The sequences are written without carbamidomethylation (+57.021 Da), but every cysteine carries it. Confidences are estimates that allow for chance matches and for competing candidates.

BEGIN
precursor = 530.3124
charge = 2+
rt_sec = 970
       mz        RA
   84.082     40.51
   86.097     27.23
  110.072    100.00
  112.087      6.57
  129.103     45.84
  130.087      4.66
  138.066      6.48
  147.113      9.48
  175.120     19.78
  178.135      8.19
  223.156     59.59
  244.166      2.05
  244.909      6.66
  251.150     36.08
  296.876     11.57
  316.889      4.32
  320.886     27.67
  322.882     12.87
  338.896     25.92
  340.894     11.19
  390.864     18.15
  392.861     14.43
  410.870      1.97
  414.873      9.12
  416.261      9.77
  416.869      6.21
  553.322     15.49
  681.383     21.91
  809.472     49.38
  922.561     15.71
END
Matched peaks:
y1: 175.12
y4: 416.26
y5: 553.32
y6: 681.38
y7: 809.47
y8: 922.56
b2: 251.15
a2: 223.16
imm(K-NH3): 84.08
imm(L/I): 86.10
imm(H): 110.07
imm(R-NH3): 112.09
Putative peptide: HLKQHALGR
Probability correct: 0.99
Elemental formula: C46H78N18O11
Theoretical neutral mass: 1058.6097 Da
Share of listed intensity explained: 64%
Cleavages seen: 6 of 8
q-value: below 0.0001
Residues whose order the peaks leave open: A6-G8

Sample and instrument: The sample was prepared from Arabidopsis thaliana. Sample conditions: strain: Col-0; material: roots; treatment: naphthyl acetic acid; dose: 5 µM; time: 3 days after treatment (17 days growth); medium: 0.3x Murashige and Skoog, 1% sucrose, liquid; extract: anti-GFP co-immunoprecipitation of crosslinked microsomes. Peptides were generated by digestion with trypsin. Instrument of acquisition: Q Exactive.